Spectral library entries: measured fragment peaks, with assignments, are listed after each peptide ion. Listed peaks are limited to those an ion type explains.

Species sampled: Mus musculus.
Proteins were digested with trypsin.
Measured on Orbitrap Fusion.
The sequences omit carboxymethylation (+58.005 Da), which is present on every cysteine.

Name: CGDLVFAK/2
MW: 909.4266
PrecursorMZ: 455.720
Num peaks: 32
120.082 28 immonium F
129.103 45 y1-H2O
130.087 32 y1-NH3
134.028 76 a1
147.114 68 y1
185.166 9 LV-CO internal
191.050 29 a2
191.119 15 FA-CO internal
200.141 91 y2-H2O
201.034 11 b2-H2O
201.124 17 y2-NH3
213.161 8 LV internal
218.151 66 y2
219.045 16 b2
219.114 7 FA internal
219.152 15 VF-CO internal
229.119 13 DL internal
247.146 14 VF internal
286.141 13 GDL internal
316.062 12 b3-H2O
318.183 5 VFA internal
328.189 15 DLV internal
334.073 44 b3
360.231 7 LVF internal
365.221 100 y3
385.211 9 GDLV internal
419.162 6 a4
429.146 8 b4-H2O
447.156 6 b4
464.289 64 y4
577.374 29 y5
749.422 23 y7
Est. probability: 0.99

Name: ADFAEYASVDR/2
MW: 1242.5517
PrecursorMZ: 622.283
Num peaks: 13
120.081 100 immonium F
136.076 65 immonium Y
159.077 8 a2
175.120 36 y1
258.146 10 ASV internal
334.143 23 b3
348.159 10 FAE internal
420.209 15 y7++
476.252 21 y4
547.286 30 y5
710.354 62 y6
839.391 64 y7
910.436 36 y8
Est. probability: 0.99